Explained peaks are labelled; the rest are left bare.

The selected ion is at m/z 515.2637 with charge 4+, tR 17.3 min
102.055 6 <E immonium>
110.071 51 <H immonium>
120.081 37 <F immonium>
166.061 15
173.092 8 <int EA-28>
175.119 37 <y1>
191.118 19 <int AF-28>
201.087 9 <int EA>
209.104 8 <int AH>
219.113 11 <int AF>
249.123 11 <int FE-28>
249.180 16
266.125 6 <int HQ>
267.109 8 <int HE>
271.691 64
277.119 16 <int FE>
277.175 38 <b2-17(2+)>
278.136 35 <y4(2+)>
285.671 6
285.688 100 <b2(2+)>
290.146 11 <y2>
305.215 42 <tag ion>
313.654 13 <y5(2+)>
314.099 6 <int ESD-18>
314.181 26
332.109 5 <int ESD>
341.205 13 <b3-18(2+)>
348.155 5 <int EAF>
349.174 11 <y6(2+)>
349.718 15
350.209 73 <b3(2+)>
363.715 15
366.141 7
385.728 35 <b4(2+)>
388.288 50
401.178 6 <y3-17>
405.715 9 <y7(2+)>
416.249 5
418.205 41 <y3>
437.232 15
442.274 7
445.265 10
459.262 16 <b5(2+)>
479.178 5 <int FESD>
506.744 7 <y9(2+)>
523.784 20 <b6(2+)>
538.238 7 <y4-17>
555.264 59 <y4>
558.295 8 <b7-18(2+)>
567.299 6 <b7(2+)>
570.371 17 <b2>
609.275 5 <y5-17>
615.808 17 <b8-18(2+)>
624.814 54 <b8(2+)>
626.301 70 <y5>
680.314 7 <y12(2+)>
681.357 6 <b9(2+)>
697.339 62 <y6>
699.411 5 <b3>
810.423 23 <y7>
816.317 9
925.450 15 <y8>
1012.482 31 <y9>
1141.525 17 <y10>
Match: (+304.21)-KHEAFESDLAAHQDR
Confidence: 98%
Mods: a TMTpro tag on the N-terminus
Molecular formula: C82[13C]7H137N25[15N]2O29
Precursor error: +0.3 ppm
Observed mass: 2057.026 Da
Stretches of unproven order: K1-H2

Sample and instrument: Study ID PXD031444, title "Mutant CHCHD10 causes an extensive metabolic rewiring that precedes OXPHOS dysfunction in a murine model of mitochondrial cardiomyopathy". Sample species: Mus musculus. Sample details: material: heart. Proteins were proteolysed with trypsin. Spectra were recorded on Orbitrap Fusion Lumos using HCD fragmentation.